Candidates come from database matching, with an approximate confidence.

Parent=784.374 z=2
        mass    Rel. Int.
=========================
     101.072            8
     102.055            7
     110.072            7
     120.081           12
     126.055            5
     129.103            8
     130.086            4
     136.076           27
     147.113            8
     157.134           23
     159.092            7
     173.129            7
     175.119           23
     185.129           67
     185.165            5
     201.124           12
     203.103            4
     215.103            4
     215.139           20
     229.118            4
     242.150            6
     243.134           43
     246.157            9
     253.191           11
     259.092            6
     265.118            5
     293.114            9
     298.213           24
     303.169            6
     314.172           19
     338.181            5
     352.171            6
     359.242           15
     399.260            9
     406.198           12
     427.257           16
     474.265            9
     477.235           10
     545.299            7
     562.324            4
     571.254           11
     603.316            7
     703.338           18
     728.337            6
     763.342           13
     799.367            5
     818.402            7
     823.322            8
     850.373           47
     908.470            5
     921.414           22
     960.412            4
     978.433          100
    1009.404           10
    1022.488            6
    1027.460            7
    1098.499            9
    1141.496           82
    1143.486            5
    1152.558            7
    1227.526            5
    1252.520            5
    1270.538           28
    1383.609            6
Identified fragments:
| m/z | ion |
|---|---|
| 175.119 | y1 |
| 246.157 | y2 |
| 359.242 | y3 |
| 474.265 | y4 |
| 603.316 | y5 |
| 763.342 | y6 |
| 850.373 | y7 |
| 921.414 | y8 |
| 978.433 | y9 |
| 1141.496 | y10 |
| 571.254 | y10(2+) |
| 1270.538 | y11 |
| 185.129 | b2 |
| 298.213 | b3 |
| 427.257 | b4 |
| 1252.520 | y11-H2O |
| 157.134 | a2 |
| 399.260 | a4 |
| 201.124 | int(DI-CO) |
| 215.139 | int(LE-CO) |
| 229.118 | int(DI) |
| 243.134 | int(LE) |
| 265.118 | int(EY-CO) |
| 293.114 | int(EY) |
| 314.172 | int(ALE) |
| 406.198 | int(LEY) |
| 477.235 | int(ALEY) |
| 102.055 | E immonium |
| 136.076 | Y immonium |
Peptide: LALEYGASC[Carbamidomethyl]EDIAR [secure]
Mods: carbamidomethylation on C9; Chemical formula: C66H106N18O24S; Calculated monoisotopic mass: 1566.7348 Da; Intensity explained: 74%; Backbone bonds with an ion: 12 of 13; From protein: Dihydrolipoyl dehydrogenase, mitochondrial (DLD, P09622); Location: 469-482; Measured neutral mass: 1566.733 Da

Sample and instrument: Organism: Homo sapiens. Recorded for this sample: material: colorectal tissue, microdissected cells (FFPE); clinical group: normal mucosa. Fragmentation = HCD.